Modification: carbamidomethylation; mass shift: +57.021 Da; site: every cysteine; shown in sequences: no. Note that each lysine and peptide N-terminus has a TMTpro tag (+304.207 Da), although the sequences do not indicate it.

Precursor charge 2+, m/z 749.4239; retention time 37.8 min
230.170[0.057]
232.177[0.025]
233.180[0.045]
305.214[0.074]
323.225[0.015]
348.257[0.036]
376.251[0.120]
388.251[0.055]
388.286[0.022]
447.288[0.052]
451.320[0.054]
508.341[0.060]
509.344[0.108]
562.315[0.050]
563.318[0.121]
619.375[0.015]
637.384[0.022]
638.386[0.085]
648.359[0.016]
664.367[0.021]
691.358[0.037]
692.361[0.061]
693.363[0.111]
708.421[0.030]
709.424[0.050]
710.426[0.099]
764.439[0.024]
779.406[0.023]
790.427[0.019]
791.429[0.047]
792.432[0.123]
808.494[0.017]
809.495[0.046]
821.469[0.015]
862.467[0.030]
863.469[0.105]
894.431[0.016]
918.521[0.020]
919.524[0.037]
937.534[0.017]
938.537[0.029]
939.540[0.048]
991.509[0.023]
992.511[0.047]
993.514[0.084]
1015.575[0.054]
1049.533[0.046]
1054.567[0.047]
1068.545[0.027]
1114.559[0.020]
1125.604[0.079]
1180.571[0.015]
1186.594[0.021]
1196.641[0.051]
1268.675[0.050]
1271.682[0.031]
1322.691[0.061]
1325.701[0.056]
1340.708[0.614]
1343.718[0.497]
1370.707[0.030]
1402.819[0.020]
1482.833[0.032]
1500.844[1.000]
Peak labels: {"305.214": "intact tag", "348.257": "a1", "376.251": "b1", "447.288": "b2", "451.320": "y1", "508.341": "y2", "562.315": "b3", "619.375": "y3-H2O", "637.384": "y3", "691.358": "b4", "708.421": "y4", "790.427": "b5", "918.521": "y6-H2O"}
Candidates, best first:
#1 AADEVAEGK (prob. 0.90)
Molecular formula: C52[13C]14H110N12[15N]4O22
Theoretical neutral mass: 1496.8332 Da
Error: +0.1 ppm
Share of listed intensity explained: 12%
Backbone bonds with an ion: 8 of 8
Organism: Rattus norvegicus
Observed mass: 1496.833 Da
Residues whose order the peaks leave open: none

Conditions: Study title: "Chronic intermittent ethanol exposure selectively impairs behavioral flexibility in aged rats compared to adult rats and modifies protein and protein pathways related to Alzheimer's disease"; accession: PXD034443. Species: Rattus norvegicus. Proteins were proteolysed with trypsin. Data were collected on Q Exactive HF.